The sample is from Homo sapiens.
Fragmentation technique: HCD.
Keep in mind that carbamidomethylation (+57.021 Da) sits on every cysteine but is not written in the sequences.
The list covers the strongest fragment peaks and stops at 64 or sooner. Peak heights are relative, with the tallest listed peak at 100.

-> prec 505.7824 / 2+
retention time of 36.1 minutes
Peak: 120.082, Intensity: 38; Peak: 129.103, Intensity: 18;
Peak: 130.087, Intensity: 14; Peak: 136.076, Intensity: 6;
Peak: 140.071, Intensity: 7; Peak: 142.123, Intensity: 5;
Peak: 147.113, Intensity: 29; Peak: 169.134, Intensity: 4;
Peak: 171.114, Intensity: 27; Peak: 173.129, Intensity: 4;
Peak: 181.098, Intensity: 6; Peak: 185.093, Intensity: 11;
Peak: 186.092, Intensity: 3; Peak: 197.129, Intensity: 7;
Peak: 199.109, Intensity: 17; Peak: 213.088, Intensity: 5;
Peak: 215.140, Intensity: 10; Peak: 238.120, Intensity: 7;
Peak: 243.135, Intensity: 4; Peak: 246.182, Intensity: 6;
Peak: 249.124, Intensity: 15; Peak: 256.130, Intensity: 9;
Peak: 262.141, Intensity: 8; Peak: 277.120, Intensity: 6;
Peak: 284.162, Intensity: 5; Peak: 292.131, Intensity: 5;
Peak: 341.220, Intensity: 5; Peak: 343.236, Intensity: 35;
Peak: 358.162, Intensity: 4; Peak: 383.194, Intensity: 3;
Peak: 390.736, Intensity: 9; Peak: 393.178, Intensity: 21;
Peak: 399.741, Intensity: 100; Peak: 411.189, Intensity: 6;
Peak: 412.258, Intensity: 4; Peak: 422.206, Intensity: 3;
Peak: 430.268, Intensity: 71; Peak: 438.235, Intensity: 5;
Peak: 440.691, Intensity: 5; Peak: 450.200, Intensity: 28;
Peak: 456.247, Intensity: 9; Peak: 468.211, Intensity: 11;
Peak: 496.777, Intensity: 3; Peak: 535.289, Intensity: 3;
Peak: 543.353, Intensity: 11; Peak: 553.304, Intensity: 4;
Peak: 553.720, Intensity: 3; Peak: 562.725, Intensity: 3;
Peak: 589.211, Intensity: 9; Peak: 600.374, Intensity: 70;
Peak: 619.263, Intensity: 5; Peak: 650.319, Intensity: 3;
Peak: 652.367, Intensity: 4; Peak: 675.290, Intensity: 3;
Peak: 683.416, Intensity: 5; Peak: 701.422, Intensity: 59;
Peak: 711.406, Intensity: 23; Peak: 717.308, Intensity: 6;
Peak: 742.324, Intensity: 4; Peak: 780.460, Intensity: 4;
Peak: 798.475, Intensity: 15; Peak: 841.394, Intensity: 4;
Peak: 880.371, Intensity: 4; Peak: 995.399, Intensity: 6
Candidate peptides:
  (-17.03)-QTPTGLSPVK 0.99
Modified residues: cyclisation to pyroglutamate on the N-terminus
Error: +5.8 ppm
Protein: Prostaglandin reductase 3 (PTGR3, Q8N4Q0)
Position in protein: 276-285
Species: Homo sapiens
Observed mass: 1009.550 Da
Residues the ladder does not order: Q1-T2
Identified fragments:
129.103  y1-H2O
130.087  y1-NH3
147.113  y1
169.134  int PV-CO
171.114  int GL
181.098  int TP-H2O
185.093  a2
197.129  int PV
199.109  int TP
213.088  b2
238.120  int PTG-H2O
246.182  y2
256.130  int PTG
284.162  int SPV
292.131  b3-H2O
343.236  y3
383.194  a4
390.736  y8-H2O(2+)
393.178  b4-H2O
399.741  y8(2+)
411.189  b4
412.258  y4-H2O
430.268  y4
450.200  b5-H2O
456.247  int PTGLS
468.211  b5
496.777  precursor-H2O(2+)
543.353  y5
553.304  int PTGLSP
600.374  y6
650.319  b7-H2O
683.416  y7-H2O
701.422  y7
780.460  y8-H2O
798.475  y8